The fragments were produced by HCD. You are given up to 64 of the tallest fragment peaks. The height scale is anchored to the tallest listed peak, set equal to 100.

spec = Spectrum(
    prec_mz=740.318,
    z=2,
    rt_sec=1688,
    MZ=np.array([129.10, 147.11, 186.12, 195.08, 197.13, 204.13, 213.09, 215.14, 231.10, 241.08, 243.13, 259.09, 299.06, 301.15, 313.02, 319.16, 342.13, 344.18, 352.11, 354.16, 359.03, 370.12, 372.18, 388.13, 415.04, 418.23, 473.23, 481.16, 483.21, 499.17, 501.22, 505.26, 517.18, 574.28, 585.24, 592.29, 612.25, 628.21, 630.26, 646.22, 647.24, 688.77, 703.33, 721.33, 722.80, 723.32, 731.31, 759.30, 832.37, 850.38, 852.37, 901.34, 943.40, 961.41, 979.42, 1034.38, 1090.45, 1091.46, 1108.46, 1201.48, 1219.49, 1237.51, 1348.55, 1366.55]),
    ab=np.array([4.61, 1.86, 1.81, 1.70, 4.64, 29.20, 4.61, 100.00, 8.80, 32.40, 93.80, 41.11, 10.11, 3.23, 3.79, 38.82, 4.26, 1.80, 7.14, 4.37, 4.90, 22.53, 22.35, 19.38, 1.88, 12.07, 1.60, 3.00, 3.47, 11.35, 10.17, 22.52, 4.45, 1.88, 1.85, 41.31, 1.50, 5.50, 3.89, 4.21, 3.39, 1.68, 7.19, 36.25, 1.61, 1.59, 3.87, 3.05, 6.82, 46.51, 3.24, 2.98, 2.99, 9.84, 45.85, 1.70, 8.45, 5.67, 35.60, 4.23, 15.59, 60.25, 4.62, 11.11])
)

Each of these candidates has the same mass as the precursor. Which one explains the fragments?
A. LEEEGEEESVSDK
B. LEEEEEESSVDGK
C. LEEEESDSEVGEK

B, i.e. LEEEEEESSVDGK. How many b and y ions match? 8 for A, 17 for B and 10 for C.

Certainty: 99%
Labelled peaks:
m/z 147.11: y1
m/z 204.13: y2
m/z 319.16: y3
m/z 418.23: y4
m/z 505.26: y5
m/z 592.29: y6
m/z 721.33: y7
m/z 850.38: y8
m/z 979.42: y9
m/z 1108.46: y10
m/z 1237.51: y11
m/z 1366.55: y12
m/z 243.13: b2
m/z 372.18: b3
m/z 501.22: b4
m/z 630.26: b5
m/z 759.30: b6
m/z 129.10: y1-H2O
m/z 186.12: y2-H2O
m/z 301.15: y3-H2O
m/z 574.28: y6-H2O
m/z 703.33: y7-H2O
m/z 832.37: y8-H2O
m/z 961.41: y9-H2O
m/z 1090.45: y10-H2O
m/z 1219.49: y11-H2O
m/z 1348.55: y12-H2O
m/z 354.16: b3-H2O
m/z 483.21: b4-H2O
m/z 612.25: b5-H2O
m/z 215.14: a2
m/z 344.18: a3
m/z 473.23: a4
m/z 731.31: p-H2O++
m/z 231.10: internal-EE-CO
m/z 241.08: internal-EE-H2O
m/z 259.09: internal-EE
m/z 370.12: internal-EEE-H2O
m/z 388.13: internal-EEE
m/z 517.18: internal-EEEE